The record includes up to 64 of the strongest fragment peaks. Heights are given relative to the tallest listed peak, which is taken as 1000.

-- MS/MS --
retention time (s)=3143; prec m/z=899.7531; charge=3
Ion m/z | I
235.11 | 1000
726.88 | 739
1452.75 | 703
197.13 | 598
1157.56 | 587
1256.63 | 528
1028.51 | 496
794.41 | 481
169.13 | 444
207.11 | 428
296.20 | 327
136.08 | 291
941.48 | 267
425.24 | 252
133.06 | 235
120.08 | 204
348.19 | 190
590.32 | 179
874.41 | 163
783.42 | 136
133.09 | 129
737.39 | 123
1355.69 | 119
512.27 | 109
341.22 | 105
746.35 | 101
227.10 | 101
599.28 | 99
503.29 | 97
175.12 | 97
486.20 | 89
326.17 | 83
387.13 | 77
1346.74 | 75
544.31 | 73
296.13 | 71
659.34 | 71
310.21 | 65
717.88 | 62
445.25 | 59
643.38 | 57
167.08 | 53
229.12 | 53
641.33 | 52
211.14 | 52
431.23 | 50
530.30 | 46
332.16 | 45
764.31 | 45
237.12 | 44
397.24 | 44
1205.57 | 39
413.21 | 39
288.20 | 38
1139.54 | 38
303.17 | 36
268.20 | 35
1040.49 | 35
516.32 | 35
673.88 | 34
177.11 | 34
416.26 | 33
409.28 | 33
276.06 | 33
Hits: {"C(cam)PEVLFQPSFVGMEAAGIHETTYN": "85%", "something unlisted": "15%"}
Modified residues: carbamidomethylation on C1
Elemental formula: C120H177N29O38S2
Theoretical neutral mass: 2696.2251 Da
Mass error: +4.6 ppm
Bonds covered: 9 of 23
Precursor neutral mass: 2696.237 Da
Termini: one end was not made by the enzyme
Peak annotations: 136.08 is imm Y, 133.06 is y1, 120.08 is imm F, 874.41 is b7, 746.35 is b6, 599.28 is b5, 486.20 is b4, 387.13 is b3, 296.13 is y2, 764.31 is y6, 1205.57 is b10, 1040.49 is b9-H2O

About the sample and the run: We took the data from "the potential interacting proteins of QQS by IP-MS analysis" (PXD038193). The sample analysed here came from Arabidopsis thaliana. Recorded for this sample: material: anthers; time: flower stage 12-15; genotype: QQS overexpression (35S:QQS-Flag); extract: anti-FLAG immunoprecipitation. Peptides were produced with trypsin as the protease. Instrument: LTQ (fragmentation by HCD).